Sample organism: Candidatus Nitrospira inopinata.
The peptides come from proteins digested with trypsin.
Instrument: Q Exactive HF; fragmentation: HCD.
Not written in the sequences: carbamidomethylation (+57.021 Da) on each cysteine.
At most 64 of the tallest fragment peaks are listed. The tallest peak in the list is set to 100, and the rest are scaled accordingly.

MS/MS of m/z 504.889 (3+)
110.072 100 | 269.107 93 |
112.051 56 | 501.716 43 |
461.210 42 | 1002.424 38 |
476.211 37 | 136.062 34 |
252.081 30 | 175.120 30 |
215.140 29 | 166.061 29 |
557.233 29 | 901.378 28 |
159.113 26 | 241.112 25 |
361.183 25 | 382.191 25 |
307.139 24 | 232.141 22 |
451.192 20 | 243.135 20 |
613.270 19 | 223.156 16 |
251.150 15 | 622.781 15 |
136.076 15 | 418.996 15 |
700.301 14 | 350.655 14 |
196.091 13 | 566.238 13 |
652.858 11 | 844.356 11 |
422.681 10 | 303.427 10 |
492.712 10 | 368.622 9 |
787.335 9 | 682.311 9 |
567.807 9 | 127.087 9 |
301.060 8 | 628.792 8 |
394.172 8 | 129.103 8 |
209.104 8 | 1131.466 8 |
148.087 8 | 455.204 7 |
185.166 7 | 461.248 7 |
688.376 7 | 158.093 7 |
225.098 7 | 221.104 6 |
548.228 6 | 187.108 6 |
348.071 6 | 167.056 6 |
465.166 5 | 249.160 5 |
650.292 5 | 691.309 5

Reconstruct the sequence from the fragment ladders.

Taking the precursor at m/z 504.889 with its charge of 3+, we get a neutral mass of 1511.645 Da.

From the C-terminus, the y series, with water plus one proton (19.018) as its origin:
y1 175.120: +156.102 = R
y2 232.141: +57.021 = G
y3 361.183: +129.042 = E
y4 476.211: +115.028 = D
y5 613.270: +137.059 = H
y6 700.301: +87.031 = S
y7 787.335: +87.034 = S
y8 844.356: +57.021 = G
y9 901.378: +57.022 = G
y10 1002.424: +101.046 = T
y11 1131.466: +129.042 = E
MH+ - last y ion: 381.19 = an open gap

b ladder, read from the N-terminal end, beginning with a proton (1.007):
b2 269.107: +268.100 = possibly H + M (order not shown)
b3 382.191: +113.084 = L/I

From these steps alone: [268.100]LETGGSSHDEGR. Any L could be I.

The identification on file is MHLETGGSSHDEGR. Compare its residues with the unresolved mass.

MH accounts for the 268.100 gap (calc. 268.099).
Its calculated mass is 1511.642 Da, and the precursor gives 1511.645.

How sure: firm
Peaks accounted for: 175.12: y1 | 232.14: y2 | 361.18: y3 | 476.21: y4 | 613.27: y5 | 307.14: y5 2+ | 700.30: y6 | 350.66: y6 2+ | 787.34: y7 | 394.17: y7 2+ | 844.36: y8 | 422.68: y8 2+ | 901.38: y9 | 451.19: y9 2+ | 1002.42: y10 | 501.72: y10 2+ | 1131.47: y11 | 566.24: y11 2+ | 622.78: y12 2+ | 691.31: y13 2+ | 461.21: y13 3+ | 269.11: b2 | 382.19: b3 | 158.09: y1-NH3 | 492.71: y10-H2O 2+ | 557.23: y11-H2O 2+ | 682.31: y13-H2O 2+ | 241.11: a2 | 215.14: LE-CO internal | 223.16: HL-CO internal | 225.10: SH internal | 243.14: LE internal | 251.15: HL internal | 110.07: imm H